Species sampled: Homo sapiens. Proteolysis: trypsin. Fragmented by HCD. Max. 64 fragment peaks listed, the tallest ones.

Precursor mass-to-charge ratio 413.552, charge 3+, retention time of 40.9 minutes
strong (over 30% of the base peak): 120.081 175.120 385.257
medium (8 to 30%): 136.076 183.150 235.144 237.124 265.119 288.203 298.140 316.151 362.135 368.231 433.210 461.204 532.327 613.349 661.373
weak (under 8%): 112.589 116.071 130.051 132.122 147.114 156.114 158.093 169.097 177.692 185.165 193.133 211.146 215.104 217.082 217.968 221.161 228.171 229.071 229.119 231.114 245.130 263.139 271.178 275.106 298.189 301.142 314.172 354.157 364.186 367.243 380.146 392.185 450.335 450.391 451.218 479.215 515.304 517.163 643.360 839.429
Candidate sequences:
1. VDTYVEFPLR [0.99]
Mods: none; Intensity explained: 86%; From protein: Ubiquitin carboxyl-terminal hydrolase 3 (USP3, Q9Y6I4); Position in protein: 424-433; Observed mass: 1237.634 Da; Stretches of unproven order: V1-D2
Labelled peaks:
ion	m/z
immonium F	120.081
y(3)	385.257
y(1)	175.120
y(4)	532.327
b(3)-H2O	298.140
immonium Y	136.076
b(3)	316.151
int TY-CO	237.124
y(2)	288.203
y(5)	661.373
int PL-CO	183.150
int DTY-H2O	362.135
y(3)-NH3	368.231
int YV-CO	235.144
int TY	265.119
b(4)-H2O	461.204
y(5)-H2O	643.360
int DTY	380.146
b(2)	215.104
b(4)	479.215
a(4)	451.218
int PL	211.146
y(4)-NH3	515.304
y(3)++	193.133
int DT	217.082
y(1)-NH3	158.093
y(2)-NH3	271.178
int VE	229.119
int YV	263.139
int YVE	392.185
int FP	245.130
int TYV	364.186